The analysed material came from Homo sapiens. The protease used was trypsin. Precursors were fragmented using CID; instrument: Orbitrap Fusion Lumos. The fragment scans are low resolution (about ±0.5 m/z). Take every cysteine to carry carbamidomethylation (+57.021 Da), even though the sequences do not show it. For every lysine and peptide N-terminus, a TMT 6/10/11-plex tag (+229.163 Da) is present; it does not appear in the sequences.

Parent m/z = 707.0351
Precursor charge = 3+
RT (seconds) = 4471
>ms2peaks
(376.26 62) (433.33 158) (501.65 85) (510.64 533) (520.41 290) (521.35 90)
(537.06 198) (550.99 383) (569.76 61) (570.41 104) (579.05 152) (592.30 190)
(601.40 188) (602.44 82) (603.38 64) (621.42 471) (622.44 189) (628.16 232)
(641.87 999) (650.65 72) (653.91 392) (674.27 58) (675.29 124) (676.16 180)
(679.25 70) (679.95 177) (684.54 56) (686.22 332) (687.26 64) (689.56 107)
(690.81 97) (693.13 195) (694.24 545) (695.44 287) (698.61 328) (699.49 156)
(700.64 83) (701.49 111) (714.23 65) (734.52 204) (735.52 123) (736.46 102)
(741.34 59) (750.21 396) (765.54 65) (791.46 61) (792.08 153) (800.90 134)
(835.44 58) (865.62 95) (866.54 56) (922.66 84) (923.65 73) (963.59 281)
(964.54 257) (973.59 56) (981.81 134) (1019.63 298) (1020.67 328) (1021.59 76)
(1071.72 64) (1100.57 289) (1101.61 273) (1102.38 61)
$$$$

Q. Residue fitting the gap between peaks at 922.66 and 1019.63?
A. The step is 96.97; proline (P) has residue mass 97.05 and matches it.

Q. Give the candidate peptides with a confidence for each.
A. TFSEPGDHPGMLTSGK (very strong, 99%)

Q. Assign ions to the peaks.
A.
376.26	y1
433.33	y2
510.64	y8^2
520.41	y3
521.35	y3+i
550.99	b8^2
579.05	y9^2
621.42	y4
622.44	y4+i
628.16	b10^2 or y10-NH3^2
684.54	b11-H2O^2
734.52	y5
735.52	y5+i
750.21	b12^2
791.46	b5
865.62	y6
866.54	y6+i
922.66	y7
963.59	b7
1019.63	y8
1100.57	b8

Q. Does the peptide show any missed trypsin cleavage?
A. No missed cleavages.